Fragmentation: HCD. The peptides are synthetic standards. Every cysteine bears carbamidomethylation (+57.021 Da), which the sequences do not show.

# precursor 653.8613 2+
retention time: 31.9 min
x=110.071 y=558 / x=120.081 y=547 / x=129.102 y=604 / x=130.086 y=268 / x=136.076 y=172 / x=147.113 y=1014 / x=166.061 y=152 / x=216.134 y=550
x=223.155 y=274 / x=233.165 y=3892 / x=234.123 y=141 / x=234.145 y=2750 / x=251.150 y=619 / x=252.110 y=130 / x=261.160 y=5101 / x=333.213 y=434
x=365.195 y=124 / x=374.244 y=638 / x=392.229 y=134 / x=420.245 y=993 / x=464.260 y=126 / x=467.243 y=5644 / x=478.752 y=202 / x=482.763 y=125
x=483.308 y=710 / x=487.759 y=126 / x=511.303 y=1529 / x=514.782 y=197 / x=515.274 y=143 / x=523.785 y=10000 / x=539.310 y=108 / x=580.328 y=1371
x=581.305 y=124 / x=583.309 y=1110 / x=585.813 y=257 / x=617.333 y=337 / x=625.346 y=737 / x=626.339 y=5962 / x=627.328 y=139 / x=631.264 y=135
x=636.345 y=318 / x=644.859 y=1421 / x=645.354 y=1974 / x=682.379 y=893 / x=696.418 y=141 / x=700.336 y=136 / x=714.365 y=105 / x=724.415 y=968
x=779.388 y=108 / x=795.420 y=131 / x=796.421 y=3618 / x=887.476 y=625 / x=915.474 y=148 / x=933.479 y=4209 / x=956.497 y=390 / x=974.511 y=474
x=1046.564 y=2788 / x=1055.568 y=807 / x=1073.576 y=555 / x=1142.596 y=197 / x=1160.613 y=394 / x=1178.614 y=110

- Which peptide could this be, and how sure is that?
  FIIHNVYSVSK - 0.99

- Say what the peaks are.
  147.113  y1
234.145  y2
333.213  y3
420.245  y4
583.309  y5
682.379  y6
796.421  y7
933.479  y8
467.243  y8++
1046.564  y9
523.785  y9++
580.328  y10++
261.160  b2
374.244  b3
511.303  b4
625.346  b5
724.415  b6
887.476  b7
974.511  b8
487.759  b8++
1073.576  b9
1160.613  b10
129.102  y1-H2O
130.086  y1-NH3
216.134  y2-H2O
779.388  y7-NH3
915.474  y8-H2O
514.782  y9-H2O++
515.274  y9-NH3++
956.497  b8-H2O
478.752  b8-H2O++
1055.568  b9-H2O
1142.596  b10-H2O
233.165  a2
483.308  a4
696.418  a6
644.859  p-H2O++
645.354  p-NH3++
223.155  IH-CO internal
251.150  IH internal
252.110  HN internal
365.195  IHN internal
464.260  IHNV internal
110.071  imm H
120.081  imm F
136.076  imm Y

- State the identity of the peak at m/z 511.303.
  m/z 511.303, ion b4, the first 4 residues (FIIH), charge 1+.

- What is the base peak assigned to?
  m/z 523.785 is due to y9++, that is, the last 9 residues (IHNVYSVSK), charge 2+.